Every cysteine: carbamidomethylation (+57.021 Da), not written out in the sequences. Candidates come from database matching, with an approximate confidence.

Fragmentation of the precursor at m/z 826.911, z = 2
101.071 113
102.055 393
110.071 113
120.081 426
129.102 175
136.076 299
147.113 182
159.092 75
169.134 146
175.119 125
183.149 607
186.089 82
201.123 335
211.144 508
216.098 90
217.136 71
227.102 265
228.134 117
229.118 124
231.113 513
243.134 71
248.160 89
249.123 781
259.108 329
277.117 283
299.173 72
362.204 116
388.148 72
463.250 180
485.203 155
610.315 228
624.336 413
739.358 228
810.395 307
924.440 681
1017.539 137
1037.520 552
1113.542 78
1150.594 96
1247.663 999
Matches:
#1 EFEPLLNAEFTNTK - confident, 99%
Mods: none
Monoisotopic mass: 1651.8094 Da
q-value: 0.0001
Measured neutral mass: 1651.807 Da
Order taken from the database: E1-F2
Ions assigned:
ion	m/z
a1	102.055
F immonium	120.081
y1-H2O	129.102
y1	147.113
internal PL-CO	183.149
internal PL	211.144
internal TN	216.098
internal EP	227.102
internal LN	228.134
y2	248.160
a2	249.123
b2-H2O	259.108
b2	277.117
internal LNA	299.173
y3	362.204
b3-H2O	388.148
y4	463.250
b4-H2O	485.203
y5	610.315
y11 2+	624.336
y6	739.358
y7	810.395
y8	924.440
y9	1037.520
y10	1150.594
y11	1247.663

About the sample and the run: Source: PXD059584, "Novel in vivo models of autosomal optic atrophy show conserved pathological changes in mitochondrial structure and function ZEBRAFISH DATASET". The sample was prepared from Danio rerio. Cleaved with trypsin. Recorded on Q Exactive. These are deconvoluted peaks, so an ion of higher charge, the precursor included, can appear at its 1+ m/z.